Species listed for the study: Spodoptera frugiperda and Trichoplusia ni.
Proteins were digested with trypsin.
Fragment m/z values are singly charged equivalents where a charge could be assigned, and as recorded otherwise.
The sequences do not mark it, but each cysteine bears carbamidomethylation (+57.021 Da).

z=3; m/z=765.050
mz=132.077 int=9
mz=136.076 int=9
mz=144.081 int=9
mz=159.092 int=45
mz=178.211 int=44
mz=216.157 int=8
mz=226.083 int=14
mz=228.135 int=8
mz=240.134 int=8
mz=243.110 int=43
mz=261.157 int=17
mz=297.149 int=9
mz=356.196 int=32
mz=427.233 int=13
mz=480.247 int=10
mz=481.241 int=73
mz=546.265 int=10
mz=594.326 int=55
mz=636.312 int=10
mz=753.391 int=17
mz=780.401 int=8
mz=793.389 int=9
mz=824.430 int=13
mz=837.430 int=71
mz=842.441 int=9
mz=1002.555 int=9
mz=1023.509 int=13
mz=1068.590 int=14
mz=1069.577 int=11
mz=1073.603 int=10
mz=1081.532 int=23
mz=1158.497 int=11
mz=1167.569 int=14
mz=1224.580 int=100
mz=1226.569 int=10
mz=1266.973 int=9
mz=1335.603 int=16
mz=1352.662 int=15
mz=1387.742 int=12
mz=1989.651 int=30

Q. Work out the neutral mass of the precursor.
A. 2292.128 Da, where the mass equals 3 times (m/z − 1.00728).

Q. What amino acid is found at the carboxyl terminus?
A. Residue: lysine (K).

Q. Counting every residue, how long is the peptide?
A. Residue count: 22.

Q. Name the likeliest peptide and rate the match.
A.
* NQLAASSVAVQGSGWGWLGYNK - almost certain, 99%

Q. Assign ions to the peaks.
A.
Y immonium 136.076
W immonium 159.092
b2-17 226.083
internal VQ 228.135
b2 243.110
y2 261.157
b3 356.196
b4 427.233
y4 481.241
y5 594.326
b8-18 753.391
y6 780.401
b9-18 824.430
y7 837.430
b9 842.441
y8 1023.509
b11 1069.577
y21-17^2+ 1081.532
y10 1167.569
y11 1224.580
y12-17 1335.603
y12 1352.662